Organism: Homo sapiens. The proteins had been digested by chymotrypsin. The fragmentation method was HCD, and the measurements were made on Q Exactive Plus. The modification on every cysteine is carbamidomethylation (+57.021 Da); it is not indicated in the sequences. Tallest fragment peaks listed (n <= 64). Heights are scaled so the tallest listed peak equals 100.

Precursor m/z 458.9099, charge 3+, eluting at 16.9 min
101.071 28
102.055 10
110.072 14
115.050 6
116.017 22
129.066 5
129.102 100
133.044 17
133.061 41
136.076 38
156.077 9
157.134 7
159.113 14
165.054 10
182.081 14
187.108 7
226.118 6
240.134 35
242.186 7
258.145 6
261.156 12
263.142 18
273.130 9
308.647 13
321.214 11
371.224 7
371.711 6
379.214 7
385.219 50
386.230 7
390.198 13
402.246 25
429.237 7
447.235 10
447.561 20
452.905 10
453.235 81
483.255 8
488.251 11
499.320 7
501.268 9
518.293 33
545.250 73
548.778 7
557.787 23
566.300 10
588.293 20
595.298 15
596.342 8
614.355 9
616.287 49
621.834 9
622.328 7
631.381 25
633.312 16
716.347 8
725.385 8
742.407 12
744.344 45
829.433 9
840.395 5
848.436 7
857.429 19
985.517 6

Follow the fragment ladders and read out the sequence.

Precursor record: m/z 458.9099 | charge 3+ | neutral mass 1373.708 Da.

Reading from the C-terminal end, the y series starts at water plus a proton (19.018):
y1 133.061: +114.043 = N
y2 261.156: +128.095 = K
y3 390.198: +129.042 = E
y4 518.293: +128.095 = K
y5 631.381: +113.088 = L/I
Spacing between the final y ion and MH+: 743.33 = a gap, left open

b series from the N-terminal end, starting value H+ (1.007):
b? 385.219: +384.212 = a gap, left open
b? 545.250: +160.031 = C(+57.02)
b? 616.287: +71.037 = A
b? 744.344: +128.057 = Q
b? 857.429: +113.085 = L/I
b? 985.517: +128.088 = K
What is left from the last b ion to MH+ less water: 371.19 = a gap, left open

Putting the steps together: [gap 384.212]CAQLKEKN. This is not a full sequence. Read L as L or I.

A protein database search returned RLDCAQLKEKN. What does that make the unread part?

384.212 = RLD (calculated 384.212)
Whole peptide: calculated 1373.709 Da, measured 1373.708.

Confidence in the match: secure, 99%
Peak identities: prec-NH3+++ 453.235, b(4) 545.250, b(3) 385.219, b(5) 616.287, b(6) 744.344, y(1) 133.061, int KE-H2O 240.134, y(4) 518.293, immonium Q 101.071, y(5) 631.381, b(9)++ 557.787, a(5) 588.293, b(7) 857.429, immonium C(cam) 133.044, y(3) 390.198, b(5)++ 308.647, y(2) 261.156, y(6)-NH3 742.407, immonium E 102.055, prec-H2O+++ 452.905, b(10)++ 621.834, b(4)++ 273.130, y(5)-NH3 614.355, a(7) 829.433, y(4)-NH3 501.268, a(6) 716.347, int LKEK 499.320, b(9)-H2O++ 548.778, int LK 242.186, y(6)-NH3++ 371.711, b(8) 985.517, int KE 258.145, y(1)-H2O 115.050, b(7)-NH3 840.395